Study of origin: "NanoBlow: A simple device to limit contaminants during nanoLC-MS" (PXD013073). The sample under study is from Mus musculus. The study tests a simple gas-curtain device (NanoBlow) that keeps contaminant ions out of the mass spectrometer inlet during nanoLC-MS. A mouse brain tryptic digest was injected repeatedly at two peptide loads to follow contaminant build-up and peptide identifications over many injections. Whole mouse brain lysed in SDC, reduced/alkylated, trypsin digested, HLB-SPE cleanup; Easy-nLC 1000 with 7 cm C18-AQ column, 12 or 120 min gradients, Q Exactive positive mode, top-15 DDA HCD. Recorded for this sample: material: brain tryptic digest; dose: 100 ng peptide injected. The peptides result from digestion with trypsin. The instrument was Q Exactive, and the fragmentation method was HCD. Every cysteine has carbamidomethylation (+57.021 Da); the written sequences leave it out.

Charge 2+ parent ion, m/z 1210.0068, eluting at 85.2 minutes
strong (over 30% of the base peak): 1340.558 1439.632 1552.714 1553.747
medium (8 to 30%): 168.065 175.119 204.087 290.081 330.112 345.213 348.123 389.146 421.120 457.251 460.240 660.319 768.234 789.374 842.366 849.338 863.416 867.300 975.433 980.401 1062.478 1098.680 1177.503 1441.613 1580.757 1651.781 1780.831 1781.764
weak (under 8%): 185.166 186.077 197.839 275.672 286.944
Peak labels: 345.213 y3; 460.240 y4; 660.319 y6; 789.374 y7; 975.433 y8; 1062.478 y9; 1177.503 y10; 1340.558 y11; 1439.632 y12; 1552.714 y13; 1651.781 y14; 1780.831 y15; 348.123 b3; 768.234 b6; 867.300 b7; 980.401 b8; 330.112 b3-H2O; 290.081 int. CE; 389.146 int. CEV; 421.120 int. EMC
What it could be:
  MSEMCEVLVYDSWEAEDPTK, 99%
Matched intensity: 70%
Bond coverage: 13 of 19
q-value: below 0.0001
Protein match: NADH dehydrogenase [ubiquinone] 1 alpha subcomplex subunit 10, mitochondrial (Ndufa10, Q99LC3)
Residues: 249-268
Organism: Mus musculus
Measured neutral mass: 2417.999 Da